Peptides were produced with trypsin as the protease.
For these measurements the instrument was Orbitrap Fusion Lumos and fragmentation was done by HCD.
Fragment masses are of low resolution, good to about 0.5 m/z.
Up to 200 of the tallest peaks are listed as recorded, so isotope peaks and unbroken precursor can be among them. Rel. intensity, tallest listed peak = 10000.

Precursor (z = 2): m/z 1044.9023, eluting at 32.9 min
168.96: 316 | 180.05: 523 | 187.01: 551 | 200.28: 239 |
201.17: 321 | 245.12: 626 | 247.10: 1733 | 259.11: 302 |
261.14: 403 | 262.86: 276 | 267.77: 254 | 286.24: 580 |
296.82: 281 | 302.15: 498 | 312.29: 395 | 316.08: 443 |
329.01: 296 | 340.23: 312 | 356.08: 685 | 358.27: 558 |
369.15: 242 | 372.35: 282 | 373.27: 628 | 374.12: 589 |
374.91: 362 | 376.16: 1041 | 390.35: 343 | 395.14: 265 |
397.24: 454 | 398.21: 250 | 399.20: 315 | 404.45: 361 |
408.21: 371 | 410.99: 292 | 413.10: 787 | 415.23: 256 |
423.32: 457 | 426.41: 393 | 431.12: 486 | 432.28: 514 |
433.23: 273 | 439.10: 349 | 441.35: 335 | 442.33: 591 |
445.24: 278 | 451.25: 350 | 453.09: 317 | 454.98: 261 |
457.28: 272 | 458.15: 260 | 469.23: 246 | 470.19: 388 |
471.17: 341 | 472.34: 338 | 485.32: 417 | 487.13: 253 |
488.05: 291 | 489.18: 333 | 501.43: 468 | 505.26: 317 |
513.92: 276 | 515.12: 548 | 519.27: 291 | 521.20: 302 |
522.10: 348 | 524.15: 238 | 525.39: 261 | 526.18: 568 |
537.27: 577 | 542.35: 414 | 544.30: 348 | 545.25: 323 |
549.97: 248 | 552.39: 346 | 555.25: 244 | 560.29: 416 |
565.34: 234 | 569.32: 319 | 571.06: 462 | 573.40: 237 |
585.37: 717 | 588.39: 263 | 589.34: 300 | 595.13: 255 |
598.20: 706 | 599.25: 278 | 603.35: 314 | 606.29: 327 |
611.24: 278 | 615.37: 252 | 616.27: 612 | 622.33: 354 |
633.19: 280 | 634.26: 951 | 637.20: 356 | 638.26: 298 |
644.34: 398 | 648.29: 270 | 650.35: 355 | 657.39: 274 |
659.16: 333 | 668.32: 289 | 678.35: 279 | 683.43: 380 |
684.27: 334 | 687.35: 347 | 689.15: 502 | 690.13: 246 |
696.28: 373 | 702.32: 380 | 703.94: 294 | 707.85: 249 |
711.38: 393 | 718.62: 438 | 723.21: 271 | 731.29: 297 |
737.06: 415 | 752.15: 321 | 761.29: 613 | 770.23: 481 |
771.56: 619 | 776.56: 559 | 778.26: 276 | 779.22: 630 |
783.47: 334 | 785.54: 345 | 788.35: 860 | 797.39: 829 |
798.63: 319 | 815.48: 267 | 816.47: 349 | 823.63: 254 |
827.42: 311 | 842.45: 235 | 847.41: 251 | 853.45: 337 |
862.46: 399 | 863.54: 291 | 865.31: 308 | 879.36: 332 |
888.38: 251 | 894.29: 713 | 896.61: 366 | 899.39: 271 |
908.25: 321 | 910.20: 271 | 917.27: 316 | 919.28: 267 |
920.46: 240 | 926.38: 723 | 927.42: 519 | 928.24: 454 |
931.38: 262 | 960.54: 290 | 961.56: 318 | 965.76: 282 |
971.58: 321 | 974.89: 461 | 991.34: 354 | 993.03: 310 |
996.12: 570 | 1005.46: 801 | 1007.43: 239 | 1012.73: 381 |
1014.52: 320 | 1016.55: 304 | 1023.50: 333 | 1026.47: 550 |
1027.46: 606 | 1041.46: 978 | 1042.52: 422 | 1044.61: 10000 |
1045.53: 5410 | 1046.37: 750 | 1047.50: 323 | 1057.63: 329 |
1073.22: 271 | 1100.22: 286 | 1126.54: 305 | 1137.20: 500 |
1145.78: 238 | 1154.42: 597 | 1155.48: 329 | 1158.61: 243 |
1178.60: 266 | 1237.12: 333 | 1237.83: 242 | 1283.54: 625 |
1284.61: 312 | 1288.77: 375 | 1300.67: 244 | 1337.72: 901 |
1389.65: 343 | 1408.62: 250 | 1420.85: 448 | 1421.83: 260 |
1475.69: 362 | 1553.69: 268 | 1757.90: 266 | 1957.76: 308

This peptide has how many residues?
17 residues.

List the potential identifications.
#1 IM(ox)DEEYEDLEEDEGEVE (confidence 99%)

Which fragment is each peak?
247.10 y2; 261.14 b2; 376.16 y3 or b3; 415.23 y4-H2O; 433.23 y4; 487.13 b4-H2O; 505.26 b4; 544.30 y5-H2O; 606.29 a5; 616.27 b5-H2O; 634.26 b5; 779.22 b6-H2O; 788.35 y7-H2O; 797.39 b6; 926.38 b7; 927.42 b7 isotope; 1041.46 b8; 1042.52 b8 isotope; 1154.42 b9; 1155.48 b9 isotope; 1283.54 b10; 1284.61 b10 isotope; 1957.76 y16-H2O

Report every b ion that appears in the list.
b2, b4, b5, b6, b7, b8, b9 and b10.

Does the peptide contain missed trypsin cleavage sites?
There are none.